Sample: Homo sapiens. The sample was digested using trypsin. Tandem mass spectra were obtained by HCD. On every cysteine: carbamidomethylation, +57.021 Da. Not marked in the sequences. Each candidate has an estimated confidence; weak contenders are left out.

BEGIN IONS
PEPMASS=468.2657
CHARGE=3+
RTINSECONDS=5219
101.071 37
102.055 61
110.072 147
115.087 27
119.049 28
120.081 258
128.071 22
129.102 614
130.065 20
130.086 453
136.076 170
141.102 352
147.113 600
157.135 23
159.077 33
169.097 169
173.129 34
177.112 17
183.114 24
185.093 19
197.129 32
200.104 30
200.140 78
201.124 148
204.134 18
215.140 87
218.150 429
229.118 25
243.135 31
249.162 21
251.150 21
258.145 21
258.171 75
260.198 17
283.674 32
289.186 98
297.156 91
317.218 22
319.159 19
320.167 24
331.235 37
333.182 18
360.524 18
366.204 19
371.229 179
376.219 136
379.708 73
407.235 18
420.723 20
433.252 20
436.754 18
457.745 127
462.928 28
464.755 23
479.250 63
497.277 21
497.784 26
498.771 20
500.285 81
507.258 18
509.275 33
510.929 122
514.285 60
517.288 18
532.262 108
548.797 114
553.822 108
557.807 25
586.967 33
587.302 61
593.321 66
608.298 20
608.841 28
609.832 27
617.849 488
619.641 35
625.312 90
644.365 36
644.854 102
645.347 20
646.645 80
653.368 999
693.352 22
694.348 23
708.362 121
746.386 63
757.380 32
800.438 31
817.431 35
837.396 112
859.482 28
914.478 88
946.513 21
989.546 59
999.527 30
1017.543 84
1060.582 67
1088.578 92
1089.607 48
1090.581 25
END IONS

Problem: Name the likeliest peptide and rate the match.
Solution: PAQIRFSNISAAK
Est. probability: 0.99

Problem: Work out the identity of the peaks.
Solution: 101.07 is Q immonium, 120.08 is F immonium, 129.10 is y1-H2O, 130.09 is y1-NH3, 141.10 is a2, 147.11 is y1, 159.08 is internal-SA, 169.10 is b2, 200.10 is internal-AQ, 200.14 is y2-H2O, 201.12 is y2-NH3, 218.15 is y2, 283.67 is b5²⁺, 289.19 is y3, 297.16 is b3, 376.22 is y4, 457.75 is b8²⁺, 497.28 is y9²⁺, 514.29 is b9²⁺, 548.80 is b10-H2O²⁺, 553.82 is y10²⁺, 557.81 is b10²⁺, 593.32 is b11²⁺, 608.84 is y11-H2O²⁺, 617.85 is y11²⁺, 644.37 is y12-H2O²⁺, 644.85 is y12-NH3²⁺, 653.37 is y12²⁺, 800.44 is b7, 914.48 is b8, 1089.61 is y10-NH3

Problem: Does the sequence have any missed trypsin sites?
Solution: 1, on the C-terminal side of R5.

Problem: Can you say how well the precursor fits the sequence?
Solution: The m/z calculates to 468.2649, so the error is +1.7 ppm.

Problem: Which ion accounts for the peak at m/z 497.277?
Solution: The annotation at m/z 497.277 is y9²⁺, which stands for the last 9 residues (RFSNISAAK), charge 2+.